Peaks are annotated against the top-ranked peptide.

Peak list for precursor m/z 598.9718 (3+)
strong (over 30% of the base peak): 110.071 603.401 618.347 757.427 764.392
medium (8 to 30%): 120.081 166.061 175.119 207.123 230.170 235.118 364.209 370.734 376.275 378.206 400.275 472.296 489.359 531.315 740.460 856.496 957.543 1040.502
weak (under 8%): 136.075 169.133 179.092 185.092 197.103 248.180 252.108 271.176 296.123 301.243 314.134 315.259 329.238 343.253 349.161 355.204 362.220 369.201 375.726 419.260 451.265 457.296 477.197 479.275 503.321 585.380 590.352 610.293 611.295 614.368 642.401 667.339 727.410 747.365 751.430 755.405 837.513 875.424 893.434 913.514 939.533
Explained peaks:
110.071: H immonium
120.081: F immonium
136.075: Y immonium
175.119: y1
185.092: internal-PS
230.170: cleaved tag
271.176: y2-17
296.123: internal-EPS-18
301.243: a1
314.134: internal-EPS
329.238: b1
369.201: b5-18^2+
378.206: b5^2+
400.275: b2
451.265: y3
477.197: internal-PSEY
503.321: a3
531.315: b3
590.352: a4
618.347: b4
667.339: y5
727.410: a5
747.365: y6-17
755.405: b5
764.392: y6
875.424: y7-18
893.434: y7
1040.502: y8
Suggested sequence: [+229.1629]-VAMSHFEPSEYIR (0.99)
Elemental formula: C78[13C]4H124N19[15N]O23S; Calculated mass: 1793.8973 Da; Observed mass: 1793.894 Da
Further peaks fit a co-eluting peptide: [+229.1629]-IELGDVTPHNIK[+229.1629], 3+, precursor 598.69. Ions: y1 376.275, b2 472.296, y2 489.359, b3 585.380, y3 603.401, b4 642.401, y4 740.460, b5 757.427, y5 837.513, b6 856.496, b7 957.543

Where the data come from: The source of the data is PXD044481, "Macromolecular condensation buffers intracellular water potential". The sample was taken from Mus musculus. Sample details: material: primary lung fibroblasts; tmt channels: control, hypoosmotic, hyperosmotic, low temperature, high temperature (duplicates) mixed in one run. The digest was prepared with trypsin. Fragmentation: HCD; instrument: Q Exactive.